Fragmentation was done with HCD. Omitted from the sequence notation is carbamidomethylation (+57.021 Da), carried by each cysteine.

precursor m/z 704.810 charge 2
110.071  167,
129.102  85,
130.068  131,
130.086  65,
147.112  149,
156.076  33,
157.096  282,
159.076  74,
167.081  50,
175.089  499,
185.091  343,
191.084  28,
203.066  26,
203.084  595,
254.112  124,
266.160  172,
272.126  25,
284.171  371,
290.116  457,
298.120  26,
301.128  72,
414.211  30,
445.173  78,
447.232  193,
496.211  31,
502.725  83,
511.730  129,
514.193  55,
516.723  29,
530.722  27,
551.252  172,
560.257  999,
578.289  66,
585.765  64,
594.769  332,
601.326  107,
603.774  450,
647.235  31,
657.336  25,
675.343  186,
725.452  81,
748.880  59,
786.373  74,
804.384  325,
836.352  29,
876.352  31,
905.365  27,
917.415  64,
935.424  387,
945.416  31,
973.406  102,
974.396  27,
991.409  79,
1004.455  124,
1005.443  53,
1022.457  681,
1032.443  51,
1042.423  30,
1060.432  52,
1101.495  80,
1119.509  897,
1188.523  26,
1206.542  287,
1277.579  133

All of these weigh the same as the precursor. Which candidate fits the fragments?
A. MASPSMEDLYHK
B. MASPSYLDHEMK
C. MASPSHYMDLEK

A = MASPSMEDLYHK.

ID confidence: 99%
Fragment annotation:
- 110.071: Imm-H
- 129.102: y1-H2O
- 130.086: y1-NH3
- 147.112: y1
- 157.096: SP-CO internal
- 159.076: AS internal
- 167.081: SP-H2O internal
- 175.089: a2
- 185.091: SP internal
- 203.084: b2
- 266.160: y2-H2O
- 284.171: y2
- 290.116: b3
- 301.128: YH internal
- 414.211: LYH internal
- 445.173: PSME internal
- 447.232: y3
- 502.725: y8-H2O^2
- 511.730: y8^2
- 551.252: y9-H2O^2
- 560.257: y9^2
- 594.769: y10-H2O^2
- 603.774: y10^2
- 657.336: y5-H2O
- 675.343: y5
- 786.373: y6-H2O
- 804.384: y6
- 917.415: y7-H2O
- 935.424: y7
- 1004.455: y8-H2O
- 1022.457: y8
- 1101.495: y9-H2O
- 1119.509: y9
- 1188.523: y10-H2O
- 1206.542: y10
- 1277.579: y11